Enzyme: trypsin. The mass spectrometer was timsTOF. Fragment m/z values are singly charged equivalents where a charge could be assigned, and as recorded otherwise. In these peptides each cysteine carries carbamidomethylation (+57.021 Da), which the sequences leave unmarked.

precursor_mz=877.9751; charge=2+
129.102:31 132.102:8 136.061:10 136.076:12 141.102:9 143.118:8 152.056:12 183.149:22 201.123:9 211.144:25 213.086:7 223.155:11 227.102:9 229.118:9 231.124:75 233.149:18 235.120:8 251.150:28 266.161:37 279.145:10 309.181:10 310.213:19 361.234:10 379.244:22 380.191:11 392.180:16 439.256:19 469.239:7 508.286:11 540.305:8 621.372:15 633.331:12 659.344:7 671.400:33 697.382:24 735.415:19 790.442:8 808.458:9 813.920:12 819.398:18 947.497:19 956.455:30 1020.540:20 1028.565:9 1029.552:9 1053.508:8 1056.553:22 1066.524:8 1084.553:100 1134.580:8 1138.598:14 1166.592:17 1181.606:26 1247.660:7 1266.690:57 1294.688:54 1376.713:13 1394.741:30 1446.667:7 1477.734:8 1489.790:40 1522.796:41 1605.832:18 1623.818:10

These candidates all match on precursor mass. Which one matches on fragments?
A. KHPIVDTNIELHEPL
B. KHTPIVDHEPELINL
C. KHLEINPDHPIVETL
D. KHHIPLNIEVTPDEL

C
Matches among the b and y ions: 5 for A, 5 for B, 21 for C and 5 for D.

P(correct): 0.99
Annotated peaks: 132.10 is y1, 183.15 is int. PI-CO, 201.12 is int. VE-CO, 211.14 is int. PI, 213.09 is int. PD, 223.16 is int. HL-CO, 229.12 is int. VE, 233.15 is y2, 235.12 is int. HP, 251.15 is int. HL, 266.16 is b2, 310.21 is int. PIV, 361.23 is b3-H2O, 379.24 is b3, 380.19 is int. HLE, 439.26 is int. PIVE, 508.29 is b4, 540.31 is int. PIVET, 621.37 is b5, 671.40 is y6, 697.38 is b12++, 735.42 is b6, 790.44 is y7-H2O, 808.46 is y7, 813.92 is y14++, 947.50 is b8, 1020.54 is y9, 1056.55 is a9, 1084.55 is b9, 1134.58 is y10, 1181.61 is b10, 1247.66 is y11, 1266.69 is a11, 1294.69 is b11, 1376.71 is y12, 1489.79 is y13, 1522.80 is b13, 1605.83 is b14-H2O